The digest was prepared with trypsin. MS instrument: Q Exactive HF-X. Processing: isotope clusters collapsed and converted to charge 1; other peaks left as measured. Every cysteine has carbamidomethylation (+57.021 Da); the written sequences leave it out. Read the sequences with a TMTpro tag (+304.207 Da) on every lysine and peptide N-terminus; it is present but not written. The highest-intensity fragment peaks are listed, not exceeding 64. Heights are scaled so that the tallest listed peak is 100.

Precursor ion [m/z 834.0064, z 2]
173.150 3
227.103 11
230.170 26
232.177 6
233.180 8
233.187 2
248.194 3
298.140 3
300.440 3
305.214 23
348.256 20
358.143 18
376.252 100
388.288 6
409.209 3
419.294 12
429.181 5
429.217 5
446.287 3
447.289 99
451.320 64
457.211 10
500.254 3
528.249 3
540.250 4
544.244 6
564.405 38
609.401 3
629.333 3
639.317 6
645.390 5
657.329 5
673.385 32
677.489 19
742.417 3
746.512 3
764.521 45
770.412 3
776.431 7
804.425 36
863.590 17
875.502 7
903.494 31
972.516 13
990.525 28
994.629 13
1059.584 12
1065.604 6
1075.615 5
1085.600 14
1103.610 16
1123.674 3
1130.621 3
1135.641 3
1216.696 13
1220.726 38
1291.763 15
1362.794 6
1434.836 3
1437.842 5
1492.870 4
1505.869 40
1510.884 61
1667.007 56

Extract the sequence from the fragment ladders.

A precursor at m/z 834.0064 with charge 2+ means a neutral mass of 1665.998 Da.

y-ion ladder, read starting at the C-terminus, from H2O plus a proton (19.018):
y1 451.320: +432.302 = K(+304.21)
y2 564.405: +113.085 = L/I
y3 677.489: +113.084 = L/I
y4 764.521: +87.032 = S
y5 863.590: +99.069 = V
y6 994.629: +131.039 = M
y7 1123.674: +129.045 = E
y8 1220.726: +97.052 = P
y9 1291.763: +71.037 = A
Intact peptide (MH+) less the final y ion: 375.24 = A with the terminal +304.21

b fragments, read from the N-terminus, starting with one proton (1.007):
b1 376.252: +375.245 = A with the terminal +304.21
b2 447.289: +71.037 = A
b4 673.385: +226.096 = a gap that could be E + P
b5 804.425: +131.040 = M
b6 903.494: +99.069 = V
b7 990.525: +87.031 = S
b8 1103.610: +113.085 = L/I
b9 1216.696: +113.086 = L/I
From the final b ion to the whole peptide (MH+ minus water): 432.30 = K(+304.21)

The peptide AAPEMVSLLK is the match, with a theoretical mass of 1665.998 Da. Caveat: nothing in these steps tells L from I.

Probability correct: 0.99
Fragment ions:
376.252 → b1
447.289 → b2
451.320 → y1
1667.007 → p
764.521 → y4
564.405 → y2
1220.726 → y8
804.425 → b5
673.385 → b4
903.494 → b6
990.525 → b7
305.214 → intact tag
348.256 → a1
677.489 → y3
358.143 → PEM internal
863.590 → y5
1103.610 → b8
1291.763 → y9
1085.600 → b8-H2O
994.629 → y6
1216.696 → b9
972.516 → b7-H2O
419.294 → a2
227.103 → PE internal
457.211 → PEMV internal
776.431 → a5
875.502 → a6
544.244 → PEMVS internal
429.181 → APEM internal
645.390 → a4
1075.615 → a8
657.329 → PEMVSL internal
298.140 → APE internal
1123.674 → y7
746.512 → y4-H2O